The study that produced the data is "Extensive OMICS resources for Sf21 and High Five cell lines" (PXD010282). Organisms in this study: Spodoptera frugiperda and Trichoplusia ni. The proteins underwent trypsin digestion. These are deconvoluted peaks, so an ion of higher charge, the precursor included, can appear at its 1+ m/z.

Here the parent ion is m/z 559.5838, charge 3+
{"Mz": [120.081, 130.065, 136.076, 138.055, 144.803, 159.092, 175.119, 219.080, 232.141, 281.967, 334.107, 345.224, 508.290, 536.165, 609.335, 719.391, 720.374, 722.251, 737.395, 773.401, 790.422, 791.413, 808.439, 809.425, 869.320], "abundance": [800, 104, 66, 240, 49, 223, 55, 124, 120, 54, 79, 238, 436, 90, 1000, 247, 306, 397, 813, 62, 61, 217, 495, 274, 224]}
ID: AM[Oxidation]DSDWFAQTYLGR (prob. 99%)
Molecular formula: C74H105N19O24S | Calculated mass: 1675.7301 Da | Error: -0.3 ppm | Explained intensity: 88% | Backbone bonds with an ion: 11 of 13 | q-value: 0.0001 | Residues the ladder does not order: A1-M2, S4-D5
Marked peaks:
120.081 → Imm-F
136.076 → Imm-Y
159.092 → Imm-W
175.119 → y1
219.080 → b2
232.141 → y2
334.107 → b3
345.224 → y3
508.290 → y4
536.165 → b5
609.335 → y5
719.391 → y6-H2O
720.374 → y6-NH3
722.251 → b6
737.395 → y6
790.422 → y7-H2O
791.413 → y7-NH3
808.439 → y7
869.320 → b7